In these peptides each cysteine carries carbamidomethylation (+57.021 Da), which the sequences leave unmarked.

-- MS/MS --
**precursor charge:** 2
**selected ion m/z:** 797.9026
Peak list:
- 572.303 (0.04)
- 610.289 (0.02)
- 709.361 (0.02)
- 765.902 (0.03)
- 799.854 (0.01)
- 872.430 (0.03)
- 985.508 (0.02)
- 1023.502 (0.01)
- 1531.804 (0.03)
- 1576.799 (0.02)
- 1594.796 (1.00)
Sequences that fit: {"FM[Oxidation]TK[hydroxyisobutyryl]IYHPNVDK": "low"}
Peak annotations: 572.303 (y5), 709.361 (y6 +H), 872.430 (y7 +Y), 985.508 (y8 +I), 610.289 (b4), 1023.502 (b7 +IYH), 765.902 (precursor-CH4SO++), 1594.796 (precursor)

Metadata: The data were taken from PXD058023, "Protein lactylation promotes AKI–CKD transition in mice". Organism of origin: Mus musculus. Experimental condition: material: kidney. enzyme=trypsin. Run on timsTOF Pro. These are deconvoluted peaks, so an ion of higher charge, the precursor included, can appear at its 1+ m/z.